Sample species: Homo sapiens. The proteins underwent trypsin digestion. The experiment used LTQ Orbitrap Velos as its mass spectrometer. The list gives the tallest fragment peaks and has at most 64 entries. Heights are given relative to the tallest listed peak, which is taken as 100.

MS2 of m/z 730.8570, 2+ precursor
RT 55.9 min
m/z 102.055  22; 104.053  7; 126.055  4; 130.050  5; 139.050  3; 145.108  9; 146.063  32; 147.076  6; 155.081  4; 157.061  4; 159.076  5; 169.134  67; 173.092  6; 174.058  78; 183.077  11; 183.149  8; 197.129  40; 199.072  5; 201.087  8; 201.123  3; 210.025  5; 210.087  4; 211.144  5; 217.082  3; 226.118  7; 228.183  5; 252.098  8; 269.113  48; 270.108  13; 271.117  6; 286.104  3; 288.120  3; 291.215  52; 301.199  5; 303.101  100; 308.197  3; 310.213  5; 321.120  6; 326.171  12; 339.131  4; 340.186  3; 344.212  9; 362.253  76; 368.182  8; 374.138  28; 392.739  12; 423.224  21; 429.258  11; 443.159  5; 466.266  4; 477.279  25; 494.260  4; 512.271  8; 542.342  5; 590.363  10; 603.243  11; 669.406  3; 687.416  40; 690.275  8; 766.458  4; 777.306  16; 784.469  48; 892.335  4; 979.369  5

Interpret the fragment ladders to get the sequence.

For the precursor at m/z 730.8570 in charge state 2+, the neutral mass is 1459.699 Da.

Start at 19.018 (water plus a proton) and follow the y series from the C-terminus:
y1 291.215: +272.197 = K(+144.10)
y2 362.253: +71.038 = A
y3 477.279: +115.026 = D
y4 590.363: +113.084 = L/I
y5 687.416: +97.053 = P
y6 784.469: +97.053 = P
Last y -> MH+ (whole peptide): 676.24 = an unresolved gap

b ladder, read from the N-terminal end, beginning with a proton (1.007):
b1 174.058: +173.051 = M with the terminal +42.01
b2 303.101: +129.043 = E
b3 374.138: +71.037 = A

Between the cleavages of b 374.138 and y 784.469, by the precursor mass: 303.11 = an unresolved gap

Putting the steps together: [Acetyl]-MEA<gap 303.11>PPLDAK[iTRAQ4plex]. This is not a full sequence. I and L are not distinguished.

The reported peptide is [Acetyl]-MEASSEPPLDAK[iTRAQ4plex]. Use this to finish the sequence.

SSE accounts for the 303.11 gap (calc. 303.107).
Its calculated mass is 1459.699 Da, and the precursor gives 1459.699.

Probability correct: 0.99
Annotated peaks: b2 (303.101) | b1 (174.058) | y2 (362.253) | y1 (291.215) | y6 (784.469) | y5 (687.416) | a1 (146.063) | b3 (374.138) | y3 (477.279) | imm. E (102.055) | internal PPLD (423.224) | internal EAS-H2O (270.108) | internal PLD (326.171) | y6^2 (392.739) | internal EA-H2O (183.077) | y4 (590.363) | whole tag (145.108) | internal EA (201.087) | internal PL-CO (183.149) | imm. M (104.053) | internal EA-CO (173.092) | b4-H2O (443.159) | internal SE-H2O (199.072) | internal AS (159.076) | internal PL (211.144) | internal PPLDA (494.260) | y6-H2O (766.458) | internal SE (217.082) | internal EAS (288.120) | internal PPL (308.197) | y5-H2O (669.406)